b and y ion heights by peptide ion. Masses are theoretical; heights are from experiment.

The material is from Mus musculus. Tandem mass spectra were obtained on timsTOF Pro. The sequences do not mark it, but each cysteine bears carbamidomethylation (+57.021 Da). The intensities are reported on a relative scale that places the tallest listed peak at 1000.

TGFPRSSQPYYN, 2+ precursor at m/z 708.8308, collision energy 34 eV
(296.1241 684) <y2>
(306.1448 397) <b3>
(459.1874 404) <y3>
(556.2402 684) <y4>
(559.2987 360) <b5>
(646.3307 287) <b6>
(733.3628 250) <b7>
(861.4213 1000) <b8>
(1014.4639 390) <y8>

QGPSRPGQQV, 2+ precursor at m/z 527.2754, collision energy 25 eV
(370.1721 371) <b4>
(374.2034 437) <y3>
(431.2249 198) <y4>
(526.2732 599) <b5>
(528.2776 1000) <y5>
(623.3260 317) <b6>
(680.3475 401) <b7>
(684.3787 216) <y6>
(771.4108 251) <y7>
(808.4060 305) <b8>
(868.4636 802) <y8>
(925.4850 281) <y9>

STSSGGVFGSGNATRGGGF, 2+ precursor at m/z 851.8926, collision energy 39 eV
(420.1725 208) <b5>
(477.1940 693) <b6>
(493.2518 406) <y5>
(576.2624 426) <b7>
(594.2994 446) <y6>
(665.3365 802) <y7>
(723.3308 416) <b8>
(779.3795 693) <y8>
(780.3522 436) <b9>
(836.4009 416) <y9>
(867.3843 1000) <b10>
(923.4330 505) <y10>
(924.4058 574) <b11>
(980.4544 535) <y11>
(1038.4487 396) <b12>

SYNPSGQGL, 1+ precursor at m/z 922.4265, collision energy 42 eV
(365.1456 417) <b3>
(461.2354 708) <y5>
(462.1983 233) <b4>
(549.2303 466) <b5>
(558.2882 1000) <y6>
(606.2518 466) <b6>
(672.3311 913) <y7>
(734.3104 543) <b7>
(791.3318 447) <b8>

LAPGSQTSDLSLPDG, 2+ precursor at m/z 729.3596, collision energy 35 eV
(339.2027 345) <b4>
(401.2031 1000) <y4>
(426.2347 379) <b5>
(554.2933 259) <b6>
(655.3409 241) <b7>
(716.3461 362) <y7>
(742.3730 526) <b8>
(803.3781 379) <y8>
(857.4000 405) <b9>
(970.4840 517) <b10>
(1057.5160 310) <b11>

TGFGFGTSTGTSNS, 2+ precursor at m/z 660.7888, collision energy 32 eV
(306.1448 778) <b3>
(307.1248 479) <y3>
(363.1663 547) <b4>
(465.1940 521) <y5>
(510.2347 487) <b5>
(566.2416 752) <y6>
(567.2562 658) <b6>
(653.2737 735) <y7>
(668.3038 1000) <b7>
(755.3359 77) <b8>
(856.3835 649) <b9>
(1014.4527 744) <b11>
(1015.4327 504) <y11>
(1101.4847 496) <b12>

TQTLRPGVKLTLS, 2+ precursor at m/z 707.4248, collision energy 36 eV
(331.1612 682) <b3>
(561.3607 849) <y5>
(600.3464 985) <b5>
(853.4890 970) <b8>
(970.6044 136) <y9>
(981.5840 1000) <b9>
(1094.6681 303) <b10>

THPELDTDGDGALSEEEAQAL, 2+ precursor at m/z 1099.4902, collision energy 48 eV
(331.1976 322) <y3>
(402.2347 1000) <y4>
(465.2092 231) <b4>
(531.2773 289) <y5>
(578.2933 537) <b5>
(660.3199 645) <y6>
(693.3203 397) <b6>
(789.3625 314) <y7>
(794.3679 405) <b7>
(876.3945 289) <y8>
(909.3948 405) <b8>
(966.4163 174) <b9>
(989.4786 521) <y9>
(1081.4432 463) <b10>

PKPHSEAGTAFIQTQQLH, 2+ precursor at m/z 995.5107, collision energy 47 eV
(397.2194 800) <y3>
(460.2667 347) <b4>
(525.2780 613) <y4>
(547.2987 720) <b5>
(626.3256 867) <y5>
(676.3413 720) <b6>
(747.3784 293) <b7>
(754.3842 733) <y6>
(867.4683 1000) <y7>
(905.4476 653) <b9>
(1014.5367 480) <y8>
(1085.5739 120) <y9>

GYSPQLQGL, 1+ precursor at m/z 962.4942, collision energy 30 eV
(317.1819 161) <y3>
(430.2660 254) <y4>
(533.2354 264) <b5>
(558.3246 124) <y5>
(646.3195 649) <b6>
(655.3774 826) <y6>
(742.4094 408) <y7>
(774.3781 1000) <b7>
(831.3995 241) <b8>

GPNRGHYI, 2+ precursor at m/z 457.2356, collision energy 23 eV
(295.1652 1000) <y2>
(425.2256 405) <b4>
(432.2242 388) <y3>
(482.2470 397) <b5>
(489.2456 165) <y4>
(619.3059 958) <b6>
(645.3467 504) <y5>
(759.3896 843) <y6>
(782.3693 405) <b7>